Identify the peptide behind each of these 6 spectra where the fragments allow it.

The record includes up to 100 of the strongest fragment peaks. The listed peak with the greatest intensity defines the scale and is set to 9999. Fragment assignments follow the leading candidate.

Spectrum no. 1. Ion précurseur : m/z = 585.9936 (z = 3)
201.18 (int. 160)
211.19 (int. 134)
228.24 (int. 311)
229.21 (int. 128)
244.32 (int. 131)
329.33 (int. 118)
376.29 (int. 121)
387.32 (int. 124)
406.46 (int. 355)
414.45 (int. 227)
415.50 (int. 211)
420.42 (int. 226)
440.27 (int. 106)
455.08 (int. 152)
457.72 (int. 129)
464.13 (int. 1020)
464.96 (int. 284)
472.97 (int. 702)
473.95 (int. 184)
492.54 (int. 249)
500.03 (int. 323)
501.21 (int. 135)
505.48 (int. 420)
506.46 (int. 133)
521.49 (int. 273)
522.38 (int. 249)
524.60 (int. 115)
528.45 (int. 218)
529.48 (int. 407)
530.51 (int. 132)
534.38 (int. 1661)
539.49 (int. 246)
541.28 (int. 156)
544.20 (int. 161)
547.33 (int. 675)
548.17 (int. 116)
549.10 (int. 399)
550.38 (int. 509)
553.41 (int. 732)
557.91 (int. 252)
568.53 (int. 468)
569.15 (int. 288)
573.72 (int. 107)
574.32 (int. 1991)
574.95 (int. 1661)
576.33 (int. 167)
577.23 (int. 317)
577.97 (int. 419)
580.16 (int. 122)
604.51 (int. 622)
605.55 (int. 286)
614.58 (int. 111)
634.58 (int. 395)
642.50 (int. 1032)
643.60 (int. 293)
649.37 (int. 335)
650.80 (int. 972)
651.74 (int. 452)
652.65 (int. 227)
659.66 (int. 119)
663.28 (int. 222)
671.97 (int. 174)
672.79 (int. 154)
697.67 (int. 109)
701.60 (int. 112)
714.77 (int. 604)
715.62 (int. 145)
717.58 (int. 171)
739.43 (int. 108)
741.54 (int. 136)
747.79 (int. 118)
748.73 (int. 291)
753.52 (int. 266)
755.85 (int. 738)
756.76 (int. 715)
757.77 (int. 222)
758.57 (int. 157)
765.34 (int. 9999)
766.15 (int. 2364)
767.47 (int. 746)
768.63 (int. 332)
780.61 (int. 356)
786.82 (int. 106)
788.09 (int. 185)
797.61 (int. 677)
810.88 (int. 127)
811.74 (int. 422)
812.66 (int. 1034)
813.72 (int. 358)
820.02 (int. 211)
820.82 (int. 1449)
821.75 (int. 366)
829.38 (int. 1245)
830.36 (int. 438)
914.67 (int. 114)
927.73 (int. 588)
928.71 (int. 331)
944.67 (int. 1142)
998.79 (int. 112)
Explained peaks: 228.24 -> b2; 414.45 -> y4; 464.13 -> b9-H2O^2+ or y9^2+; 472.97 -> b9^2+; 500.03 -> y10^2+; 529.48 -> y5; 530.51 -> y5 isotope; 557.91 -> b11^2+; 642.50 -> y6; 643.60 -> y6 isotope; 650.80 -> y13^2+; 765.34 -> y15^2+; 812.66 -> y8; 813.72 -> y8 isotope; 829.38 -> y16^2+; 927.73 -> y9; 928.71 -> y9 isotope; 944.67 -> b9
Candidate sequences:
* VQTKPGFAN(deam)GLLDGLPK | 98%
PTMs: deamidation on N9; Molecular formula: C80H130N20O24; Residues the ladder does not order: T3-K4, P5-F7, G10-L11, G14-K17

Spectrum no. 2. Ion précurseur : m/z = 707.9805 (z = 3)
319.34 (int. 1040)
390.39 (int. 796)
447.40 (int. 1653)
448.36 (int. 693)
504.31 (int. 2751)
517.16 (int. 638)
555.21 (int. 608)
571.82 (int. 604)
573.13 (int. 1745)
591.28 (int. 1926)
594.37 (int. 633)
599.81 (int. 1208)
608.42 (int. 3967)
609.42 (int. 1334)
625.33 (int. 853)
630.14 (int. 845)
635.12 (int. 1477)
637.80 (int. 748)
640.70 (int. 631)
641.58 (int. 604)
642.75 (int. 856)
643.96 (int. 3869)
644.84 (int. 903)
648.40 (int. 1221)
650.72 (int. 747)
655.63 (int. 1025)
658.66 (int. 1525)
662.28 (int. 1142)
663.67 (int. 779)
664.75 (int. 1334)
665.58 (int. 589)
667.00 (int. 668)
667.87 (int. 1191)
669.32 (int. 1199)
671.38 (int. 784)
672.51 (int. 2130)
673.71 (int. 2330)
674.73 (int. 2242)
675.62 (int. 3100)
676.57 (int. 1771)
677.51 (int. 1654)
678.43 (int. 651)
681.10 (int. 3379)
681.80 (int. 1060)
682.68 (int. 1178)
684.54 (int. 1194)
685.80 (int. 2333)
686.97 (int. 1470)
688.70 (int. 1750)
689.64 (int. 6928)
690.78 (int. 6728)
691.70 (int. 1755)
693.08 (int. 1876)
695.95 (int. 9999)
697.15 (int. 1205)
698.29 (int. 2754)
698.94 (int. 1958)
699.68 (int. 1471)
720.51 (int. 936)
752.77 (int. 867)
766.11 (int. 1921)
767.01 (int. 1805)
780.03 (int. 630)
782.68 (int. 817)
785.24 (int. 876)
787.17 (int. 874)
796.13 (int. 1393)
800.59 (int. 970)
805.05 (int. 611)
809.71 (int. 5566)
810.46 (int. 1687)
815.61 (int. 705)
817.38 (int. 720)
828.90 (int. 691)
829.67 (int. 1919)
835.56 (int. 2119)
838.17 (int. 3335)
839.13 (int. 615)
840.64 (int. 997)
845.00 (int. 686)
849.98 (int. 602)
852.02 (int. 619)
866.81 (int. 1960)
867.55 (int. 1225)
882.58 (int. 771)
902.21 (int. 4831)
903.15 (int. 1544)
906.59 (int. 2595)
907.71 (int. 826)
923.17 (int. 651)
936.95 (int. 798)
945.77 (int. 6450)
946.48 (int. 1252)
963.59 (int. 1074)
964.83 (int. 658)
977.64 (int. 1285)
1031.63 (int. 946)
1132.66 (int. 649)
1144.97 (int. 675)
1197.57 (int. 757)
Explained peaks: 319.34 -> y3; 390.39 -> y4; 447.40 -> y5; 448.36 -> y5 isotope; 504.31 -> y6; 591.28 -> y7; 608.42 -> b11^2+; 643.96 -> b12^2+; 720.51 -> y8; 766.11 -> b14^2+; 809.71 -> b15^2+; 835.56 -> y9; 838.17 -> b16^2+; 866.81 -> b17^2+; 902.21 -> b18^2+; 906.59 -> y10; 907.71 -> y10 isotope; 945.77 -> b19^2+; 977.64 -> y11; 1031.63 -> b9
Candidate sequences:
* EAEKEEEDALAADESGGASGR selected as M+1 | 99%
PTMs: none; Molecular formula: C83H133N25O40; Residues the ladder does not order: E1-A9, G20-R21

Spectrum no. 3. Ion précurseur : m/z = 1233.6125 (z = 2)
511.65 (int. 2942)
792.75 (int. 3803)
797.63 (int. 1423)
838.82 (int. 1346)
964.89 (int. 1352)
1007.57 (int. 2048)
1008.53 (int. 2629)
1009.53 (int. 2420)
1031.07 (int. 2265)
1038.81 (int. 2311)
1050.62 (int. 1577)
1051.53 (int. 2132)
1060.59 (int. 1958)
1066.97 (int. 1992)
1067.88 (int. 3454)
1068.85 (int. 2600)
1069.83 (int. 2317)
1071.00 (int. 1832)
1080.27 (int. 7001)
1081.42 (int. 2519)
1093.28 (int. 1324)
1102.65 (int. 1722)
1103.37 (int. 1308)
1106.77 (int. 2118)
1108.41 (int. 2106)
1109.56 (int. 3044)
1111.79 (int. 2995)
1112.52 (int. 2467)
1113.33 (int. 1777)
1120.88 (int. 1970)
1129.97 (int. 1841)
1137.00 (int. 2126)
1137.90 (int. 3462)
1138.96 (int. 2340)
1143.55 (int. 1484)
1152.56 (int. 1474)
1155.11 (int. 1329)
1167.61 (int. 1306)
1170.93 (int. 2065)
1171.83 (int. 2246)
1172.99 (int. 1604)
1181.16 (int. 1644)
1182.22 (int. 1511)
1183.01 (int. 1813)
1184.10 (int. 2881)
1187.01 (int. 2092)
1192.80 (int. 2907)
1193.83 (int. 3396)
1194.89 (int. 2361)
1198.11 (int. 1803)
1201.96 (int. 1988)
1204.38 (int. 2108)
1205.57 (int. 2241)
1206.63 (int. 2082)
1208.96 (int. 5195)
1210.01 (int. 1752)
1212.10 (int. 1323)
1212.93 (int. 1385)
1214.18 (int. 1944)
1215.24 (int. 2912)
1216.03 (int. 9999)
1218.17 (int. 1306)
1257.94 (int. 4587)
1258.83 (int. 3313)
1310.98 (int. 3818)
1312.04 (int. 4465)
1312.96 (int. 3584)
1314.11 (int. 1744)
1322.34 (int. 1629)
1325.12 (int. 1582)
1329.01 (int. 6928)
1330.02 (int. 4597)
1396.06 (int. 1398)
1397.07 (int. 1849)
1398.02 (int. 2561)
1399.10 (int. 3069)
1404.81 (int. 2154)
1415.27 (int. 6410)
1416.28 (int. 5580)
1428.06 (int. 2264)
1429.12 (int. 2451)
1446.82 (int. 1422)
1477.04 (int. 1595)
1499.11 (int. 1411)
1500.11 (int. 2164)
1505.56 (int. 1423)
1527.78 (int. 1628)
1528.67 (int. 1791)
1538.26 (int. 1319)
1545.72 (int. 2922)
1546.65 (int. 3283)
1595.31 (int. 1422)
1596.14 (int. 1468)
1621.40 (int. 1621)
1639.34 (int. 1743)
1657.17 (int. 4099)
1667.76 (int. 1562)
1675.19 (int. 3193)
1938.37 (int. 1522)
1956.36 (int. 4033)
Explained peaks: 838.82 -> b7; 1007.57 -> y9; 1038.81 -> b9; 1137.90 -> b10; 1138.96 -> b10 isotope; 1170.93 -> y10; 1208.96 -> b11; 1210.01 -> b11 isotope; 1257.94 -> y11; 1258.83 -> y11 isotope; 1329.01 -> y12; 1330.02 -> y12 isotope; 1428.06 -> y13; 1429.12 -> y13 isotope; 1499.11 -> y14
Candidate sequences:
* FVGYLEEEAVASYTEFLAALDK selected as M+1 | 45%

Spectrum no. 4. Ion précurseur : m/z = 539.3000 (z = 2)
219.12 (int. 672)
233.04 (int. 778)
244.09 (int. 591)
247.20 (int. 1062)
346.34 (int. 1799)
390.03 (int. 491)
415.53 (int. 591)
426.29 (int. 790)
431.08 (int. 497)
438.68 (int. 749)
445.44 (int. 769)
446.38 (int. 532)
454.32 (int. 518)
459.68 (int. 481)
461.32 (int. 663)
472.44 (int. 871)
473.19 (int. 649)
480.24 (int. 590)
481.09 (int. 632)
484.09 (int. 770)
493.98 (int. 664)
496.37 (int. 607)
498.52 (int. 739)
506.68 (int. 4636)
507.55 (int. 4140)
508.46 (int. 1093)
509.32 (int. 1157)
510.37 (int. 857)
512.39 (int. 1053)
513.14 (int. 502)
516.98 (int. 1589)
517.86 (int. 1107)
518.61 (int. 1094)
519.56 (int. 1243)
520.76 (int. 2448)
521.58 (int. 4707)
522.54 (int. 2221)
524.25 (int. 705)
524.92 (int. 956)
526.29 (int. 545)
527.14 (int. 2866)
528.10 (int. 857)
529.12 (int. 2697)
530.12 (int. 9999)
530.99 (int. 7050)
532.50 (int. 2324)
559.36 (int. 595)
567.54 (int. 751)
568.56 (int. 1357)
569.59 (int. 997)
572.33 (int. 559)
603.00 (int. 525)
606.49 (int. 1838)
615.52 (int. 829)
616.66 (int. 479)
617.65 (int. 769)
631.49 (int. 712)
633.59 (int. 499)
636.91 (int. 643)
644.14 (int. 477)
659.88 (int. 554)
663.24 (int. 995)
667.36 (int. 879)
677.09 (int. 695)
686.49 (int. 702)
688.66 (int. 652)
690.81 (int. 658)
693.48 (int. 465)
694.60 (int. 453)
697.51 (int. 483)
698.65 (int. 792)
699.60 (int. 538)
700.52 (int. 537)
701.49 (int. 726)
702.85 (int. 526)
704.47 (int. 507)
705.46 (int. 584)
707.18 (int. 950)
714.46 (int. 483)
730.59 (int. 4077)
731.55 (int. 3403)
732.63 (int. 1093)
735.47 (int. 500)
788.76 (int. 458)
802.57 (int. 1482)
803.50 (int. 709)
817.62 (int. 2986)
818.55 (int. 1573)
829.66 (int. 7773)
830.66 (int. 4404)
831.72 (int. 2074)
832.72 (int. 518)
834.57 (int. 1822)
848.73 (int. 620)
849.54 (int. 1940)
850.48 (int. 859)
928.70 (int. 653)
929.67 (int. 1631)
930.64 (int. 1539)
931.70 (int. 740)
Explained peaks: 247.20 -> b2; 346.34 -> b3; 445.44 -> y4; 461.32 -> b4; 532.50 -> b5; 615.52 -> y6; 631.49 -> b6; 730.59 -> y7; 802.57 -> a8; 829.66 -> y8; 928.70 -> y9; 929.67 -> b9
Candidate sequences:
* M(ox)VVDAVQAVK selected as M+2 | 98%
PTMs: oxidation on M1; Molecular formula: C46H82N12O15S; Residues the ladder does not order: Q7-V9

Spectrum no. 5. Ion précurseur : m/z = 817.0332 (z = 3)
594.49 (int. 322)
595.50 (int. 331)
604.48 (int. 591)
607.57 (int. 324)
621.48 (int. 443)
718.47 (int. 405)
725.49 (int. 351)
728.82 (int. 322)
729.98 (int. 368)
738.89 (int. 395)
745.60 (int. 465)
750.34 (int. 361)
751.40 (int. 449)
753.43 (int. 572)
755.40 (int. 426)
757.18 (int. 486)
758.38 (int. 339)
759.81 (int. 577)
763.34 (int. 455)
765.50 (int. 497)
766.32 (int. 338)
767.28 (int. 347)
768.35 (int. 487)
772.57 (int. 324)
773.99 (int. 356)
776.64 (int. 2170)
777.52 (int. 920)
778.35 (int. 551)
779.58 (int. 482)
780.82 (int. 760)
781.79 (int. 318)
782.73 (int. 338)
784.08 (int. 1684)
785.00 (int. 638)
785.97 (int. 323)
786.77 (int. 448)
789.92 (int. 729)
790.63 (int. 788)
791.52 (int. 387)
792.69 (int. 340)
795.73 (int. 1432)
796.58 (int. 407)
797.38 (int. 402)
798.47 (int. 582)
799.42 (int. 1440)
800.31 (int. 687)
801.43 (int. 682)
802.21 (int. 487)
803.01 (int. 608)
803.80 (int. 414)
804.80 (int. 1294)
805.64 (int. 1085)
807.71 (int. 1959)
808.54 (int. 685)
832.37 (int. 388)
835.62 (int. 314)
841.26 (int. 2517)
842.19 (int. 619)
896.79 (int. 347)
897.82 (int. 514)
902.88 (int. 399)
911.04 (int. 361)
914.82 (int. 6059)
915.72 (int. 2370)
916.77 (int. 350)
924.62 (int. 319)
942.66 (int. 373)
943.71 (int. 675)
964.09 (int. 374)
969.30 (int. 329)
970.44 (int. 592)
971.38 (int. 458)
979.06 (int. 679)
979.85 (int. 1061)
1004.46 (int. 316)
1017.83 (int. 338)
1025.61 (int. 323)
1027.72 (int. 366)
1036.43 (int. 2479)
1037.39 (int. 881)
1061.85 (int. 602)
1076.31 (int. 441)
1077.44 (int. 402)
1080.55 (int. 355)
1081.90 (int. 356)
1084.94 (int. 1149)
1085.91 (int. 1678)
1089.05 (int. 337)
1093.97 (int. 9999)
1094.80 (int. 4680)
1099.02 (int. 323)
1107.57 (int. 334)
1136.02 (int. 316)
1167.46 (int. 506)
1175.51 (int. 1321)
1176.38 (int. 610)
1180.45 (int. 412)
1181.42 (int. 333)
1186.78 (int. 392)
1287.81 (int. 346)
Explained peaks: 767.28 -> y6; 776.64 -> b12-H2O^2+ or y12^2+; 784.08 -> y18^3+; 841.26 -> y13^2+; 914.82 -> y14^2+; 979.85 -> y15^2+; 1036.43 -> y16^2+; 1084.94 -> y17-H2O^2+; 1093.97 -> y17^2+; 1175.51 -> y18^2+
Candidate sequences:
* VYDNEFESQFYM(ox)IYDAN(deam)KR | 45%
* VYDNEFESQFYM(ox)IYDANKR selected as M+1 | 15%
* VYDNEFESQ(deam)FYM(ox)IYDANKR | 10%
Either deamidation, or the instrument picked a heavier isotope.

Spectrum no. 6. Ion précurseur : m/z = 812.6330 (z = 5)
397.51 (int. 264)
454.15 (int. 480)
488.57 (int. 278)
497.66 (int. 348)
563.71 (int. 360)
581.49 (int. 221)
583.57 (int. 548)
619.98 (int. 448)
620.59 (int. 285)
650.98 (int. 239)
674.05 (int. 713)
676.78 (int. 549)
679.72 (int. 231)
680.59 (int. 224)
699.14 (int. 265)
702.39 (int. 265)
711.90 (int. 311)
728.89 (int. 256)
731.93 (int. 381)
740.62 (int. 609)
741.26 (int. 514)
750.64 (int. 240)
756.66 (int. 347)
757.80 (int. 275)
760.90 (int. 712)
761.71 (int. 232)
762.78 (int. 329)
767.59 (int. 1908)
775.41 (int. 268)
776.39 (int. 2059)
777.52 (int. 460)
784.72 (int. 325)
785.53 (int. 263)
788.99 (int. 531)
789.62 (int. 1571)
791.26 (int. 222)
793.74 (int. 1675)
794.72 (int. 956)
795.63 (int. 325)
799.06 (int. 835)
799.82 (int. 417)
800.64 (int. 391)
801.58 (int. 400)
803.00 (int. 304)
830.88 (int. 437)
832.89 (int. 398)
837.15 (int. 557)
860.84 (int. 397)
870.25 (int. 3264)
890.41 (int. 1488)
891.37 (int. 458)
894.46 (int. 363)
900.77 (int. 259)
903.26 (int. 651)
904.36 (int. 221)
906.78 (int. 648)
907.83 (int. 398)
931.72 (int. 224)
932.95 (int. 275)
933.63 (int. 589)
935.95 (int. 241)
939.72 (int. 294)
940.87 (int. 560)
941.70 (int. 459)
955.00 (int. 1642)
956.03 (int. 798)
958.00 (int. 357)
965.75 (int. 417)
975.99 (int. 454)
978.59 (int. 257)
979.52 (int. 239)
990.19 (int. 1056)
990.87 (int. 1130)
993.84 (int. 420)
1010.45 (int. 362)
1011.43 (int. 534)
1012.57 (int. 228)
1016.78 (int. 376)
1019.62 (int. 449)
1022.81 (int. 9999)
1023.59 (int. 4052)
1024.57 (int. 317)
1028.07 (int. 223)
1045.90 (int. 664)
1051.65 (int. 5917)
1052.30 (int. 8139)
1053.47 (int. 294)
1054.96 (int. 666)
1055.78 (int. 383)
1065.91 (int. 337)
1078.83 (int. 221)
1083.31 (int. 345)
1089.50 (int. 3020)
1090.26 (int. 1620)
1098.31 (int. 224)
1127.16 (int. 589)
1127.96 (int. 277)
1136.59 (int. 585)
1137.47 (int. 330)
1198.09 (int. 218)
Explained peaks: 583.57 -> b6; 793.74 -> b8; 794.72 -> b8 isotope; 799.06 -> b22^3+; 906.78 -> b9; 907.83 -> b9 isotope; 955.00 -> y16^2+; 993.84 -> b10; 1022.81 -> y26^3+; 1051.65 -> y27^3+; 1089.50 -> y28^3+
Candidate sequences:
* NSKPGVPLISPPPHHDIYSIEDLAQLIFDLHQVN(deam)PR selected as M+1 | 40%
* NSKPGVPLISPPPHHDIYSIEDLAQLIFDLHQ(deam)VNPR selected as M+1 | 25%
* NSKPGVPLISPPPHHDIYSIEDLAQ(deam)LIFDLHQVNPR selected as M+1 | 20%

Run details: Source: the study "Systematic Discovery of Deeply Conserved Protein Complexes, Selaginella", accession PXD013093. The sample is from Selaginella moellendorffii. Protease for the digest: trypsin. Note that the instrument was Orbitrap Fusion Lumos. Expect fragment mass errors of up to 0.5 m/z.